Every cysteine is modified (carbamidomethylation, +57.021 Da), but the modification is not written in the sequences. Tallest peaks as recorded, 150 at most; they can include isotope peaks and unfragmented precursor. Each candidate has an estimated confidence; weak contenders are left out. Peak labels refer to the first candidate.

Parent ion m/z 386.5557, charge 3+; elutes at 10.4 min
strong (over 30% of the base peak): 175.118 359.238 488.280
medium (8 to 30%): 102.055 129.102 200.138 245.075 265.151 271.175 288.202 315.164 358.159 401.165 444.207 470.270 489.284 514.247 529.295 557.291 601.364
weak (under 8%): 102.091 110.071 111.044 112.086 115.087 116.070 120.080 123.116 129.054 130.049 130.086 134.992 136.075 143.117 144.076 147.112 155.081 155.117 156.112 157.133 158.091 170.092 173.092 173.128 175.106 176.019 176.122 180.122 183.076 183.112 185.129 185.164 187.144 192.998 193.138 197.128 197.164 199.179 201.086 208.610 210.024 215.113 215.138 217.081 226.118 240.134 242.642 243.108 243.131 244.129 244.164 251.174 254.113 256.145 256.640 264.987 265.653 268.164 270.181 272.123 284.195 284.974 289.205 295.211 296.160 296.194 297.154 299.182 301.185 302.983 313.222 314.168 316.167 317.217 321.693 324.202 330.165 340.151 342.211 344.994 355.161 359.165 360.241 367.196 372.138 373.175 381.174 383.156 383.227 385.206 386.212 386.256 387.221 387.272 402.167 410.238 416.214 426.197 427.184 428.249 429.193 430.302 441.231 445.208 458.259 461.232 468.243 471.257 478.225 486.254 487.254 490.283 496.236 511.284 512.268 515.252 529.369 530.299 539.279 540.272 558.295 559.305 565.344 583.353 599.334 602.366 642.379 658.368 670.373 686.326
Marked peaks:
y4	488.280
y3	359.238
y1	175.118
b5	557.291
y5	601.364
y4-H2O	470.270
b4	444.207
y4 13C	489.284
y2	288.202
immonium E	102.055
internal DEI	358.159
internal DE	245.075
a5	529.295
y2-NH3	271.175
b2	200.138
b3	315.164
y1-NH3	158.091
y3 13C	360.241
internal EI-CO	215.138
b5-H2O	539.279
internal AI-CO	157.133
b4-H2O	426.197
y5 13C	602.366
internal EI	243.131
b5 13C	558.295
internal KDEI	486.254
internal EA	201.086
y4-NH3	471.257
y3-NH3	342.211
b6	670.373
b3-H2O	297.154
internal AI	185.129
internal LEA	314.168
b4 13C	445.208
internal KD	244.129
b2-NH3	183.112
a5 13C	530.299
y4 13C2	490.283
internal DE-CO	217.081
b4-NH3	427.184
y5++	301.185
y1 13C	176.122
a4	416.214
a6	642.379
y2 13C	289.205
internal EA-H2O	183.076
internal DEI 13C	359.165
internal EA-CO	173.092
y5-H2O	583.353
internal LEA-H2O	296.160
b3 13C	316.167
immonium R-NH3	112.086
internal DEI-H2O	340.151
internal KDEI 13C	487.254
y3++	180.122
Best hit: AKDEILEAIR
Chance of being right: 99%
PTMs: none; Elemental formula: C50H88N14O17; Calculated monoisotopic mass: 1156.6452 Da; Mass error: +0.1 ppm; Intensity explained: 70%; Bonds covered: 8 of 9; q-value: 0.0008; Protein: Protein VASP homolog (vasp, Q5TJ65); Organism: Dictyostelium discoideum; Measured neutral mass: 1156.645 Da; Order taken from the database: A1-K2

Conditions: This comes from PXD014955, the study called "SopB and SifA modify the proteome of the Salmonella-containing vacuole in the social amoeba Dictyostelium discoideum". Species in the dataset: Dictyostelium discoideum and Salmonella enterica subsp. enterica serovar Typhimurium str. 14028S. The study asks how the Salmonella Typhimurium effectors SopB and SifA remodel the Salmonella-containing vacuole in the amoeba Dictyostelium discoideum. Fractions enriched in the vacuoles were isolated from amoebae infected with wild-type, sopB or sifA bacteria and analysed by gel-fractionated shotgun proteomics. Sample conditions: fraction: gel slice 5. The peptides come from proteins digested with trypsin. The peptide ions were fragmented by HCD; the mass spectrometer was Q Exactive.